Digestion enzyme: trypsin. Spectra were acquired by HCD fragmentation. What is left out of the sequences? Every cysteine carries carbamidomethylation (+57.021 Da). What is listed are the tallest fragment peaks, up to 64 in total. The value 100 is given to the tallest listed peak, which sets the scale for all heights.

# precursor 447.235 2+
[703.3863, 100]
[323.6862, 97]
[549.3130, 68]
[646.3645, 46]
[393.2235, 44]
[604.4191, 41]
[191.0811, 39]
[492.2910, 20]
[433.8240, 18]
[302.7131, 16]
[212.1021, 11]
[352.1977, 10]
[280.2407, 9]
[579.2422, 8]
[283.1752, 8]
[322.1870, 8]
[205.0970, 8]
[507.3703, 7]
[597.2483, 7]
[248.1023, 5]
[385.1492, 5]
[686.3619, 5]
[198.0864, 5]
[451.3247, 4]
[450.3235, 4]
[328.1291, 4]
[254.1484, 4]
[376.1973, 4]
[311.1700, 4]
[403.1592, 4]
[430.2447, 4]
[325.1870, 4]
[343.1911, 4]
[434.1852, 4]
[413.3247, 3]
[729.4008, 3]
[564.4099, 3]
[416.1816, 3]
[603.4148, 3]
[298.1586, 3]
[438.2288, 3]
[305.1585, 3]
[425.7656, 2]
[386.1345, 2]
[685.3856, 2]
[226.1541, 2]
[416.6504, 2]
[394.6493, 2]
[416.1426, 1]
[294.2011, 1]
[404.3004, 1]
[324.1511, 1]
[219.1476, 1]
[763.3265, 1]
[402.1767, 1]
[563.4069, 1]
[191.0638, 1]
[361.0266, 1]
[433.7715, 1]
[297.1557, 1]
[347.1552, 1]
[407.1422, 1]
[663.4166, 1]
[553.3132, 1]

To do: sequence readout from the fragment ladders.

The precursor m/z of 447.235 at charge 2+ translates to a neutral mass of 892.455 Da.

y series, C-terminal end first, starting from the mass of water plus a proton (19.018):
y2 322.1870: +303.1692 = a gap that could be F + R
y3 393.2235: +71.0365 = A
y4 492.2910: +99.0675 = V
y5 549.3130: +57.0220 = G
y6 646.3645: +97.0515 = P
y7 703.3863: +57.0218 = G
MH+ exceeds the last y ion by 190.08, corresponding to F with the terminal +43.01

b series, read from the N-terminus, beginning at a proton (1.007):
b1 191.0811: +190.0738 = F with the terminal +43.01
b2 248.1023: +57.0212 = G
b4 402.1767: +154.0744 = a gap that could be G + P

From these steps alone: (+43.01)-FGPGVA<gap 303.1692>.

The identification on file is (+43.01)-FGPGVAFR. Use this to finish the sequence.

The gap of 303.1692 is FR, calculated 303.170.
Calculated mass 892.456 Da; observed 892.455 Da.

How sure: very strong
Labelled peaks: 703.3863 -> y7; 323.6862 -> y6^2+; 549.3130 -> y5; 646.3645 -> y6; 393.2235 -> y3; 191.0811 -> b1; 492.2910 -> y4; 212.1021 -> int(GPG); 352.1977 -> y7^2+; 322.1870 -> y2; 248.1023 -> b2; 686.3619 -> y7-17; 254.1484 -> int(PGV); 376.1973 -> y3-17; 311.1700 -> int(GPGV); 325.1870 -> int(PGVA); 438.2288 -> precursor-18^2+; 305.1585 -> y2-17; 402.1767 -> b4